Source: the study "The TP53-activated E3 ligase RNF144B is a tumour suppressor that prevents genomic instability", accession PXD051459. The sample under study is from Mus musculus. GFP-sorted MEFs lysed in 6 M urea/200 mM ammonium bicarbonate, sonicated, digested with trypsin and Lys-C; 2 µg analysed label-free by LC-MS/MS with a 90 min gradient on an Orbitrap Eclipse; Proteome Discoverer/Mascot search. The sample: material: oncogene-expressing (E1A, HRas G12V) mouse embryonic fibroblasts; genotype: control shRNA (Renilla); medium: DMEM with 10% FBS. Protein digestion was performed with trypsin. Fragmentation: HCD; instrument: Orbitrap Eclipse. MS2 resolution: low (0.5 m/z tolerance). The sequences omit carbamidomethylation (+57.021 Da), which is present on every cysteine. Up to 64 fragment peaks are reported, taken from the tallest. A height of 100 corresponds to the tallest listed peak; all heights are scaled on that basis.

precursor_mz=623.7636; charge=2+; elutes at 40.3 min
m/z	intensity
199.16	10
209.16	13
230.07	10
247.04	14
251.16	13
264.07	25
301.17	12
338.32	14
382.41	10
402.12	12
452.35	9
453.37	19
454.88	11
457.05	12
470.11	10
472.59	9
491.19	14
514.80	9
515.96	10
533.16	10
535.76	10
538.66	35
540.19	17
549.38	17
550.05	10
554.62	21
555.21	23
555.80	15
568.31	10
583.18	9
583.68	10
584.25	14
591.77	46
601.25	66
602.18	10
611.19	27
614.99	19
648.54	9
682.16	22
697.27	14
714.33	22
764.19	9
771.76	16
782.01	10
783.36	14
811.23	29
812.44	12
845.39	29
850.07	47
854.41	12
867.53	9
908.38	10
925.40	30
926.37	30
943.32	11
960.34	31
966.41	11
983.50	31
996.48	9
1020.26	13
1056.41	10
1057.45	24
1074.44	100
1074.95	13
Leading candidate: TANDMIHAENM
ID confidence: 99%
Theoretical neutral mass: 1245.5118 Da
Precursor mass error: +0.7 ppm
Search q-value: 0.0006
Protein match: Moesin (Msn, P26041)
Termini: one end was not made by the enzyme
Assignments: 247.04 (y2-NH3), 264.07 (y2), 301.17 (y5 2+), 402.12 (b4), 533.16 (b5), 584.25 (y5-NH3), 601.25 (y5), 602.18 (y5 isotope), 614.99 (precursor-H2O 2+), 697.27 (y6-NH3), 714.33 (y6), 783.36 (b7), 845.39 (y7), 854.41 (b8), 960.34 (y8), 966.41 (b9-NH3), 983.50 (b9), 1056.41 (y9-H2O), 1057.45 (y9-NH3), 1074.44 (y9)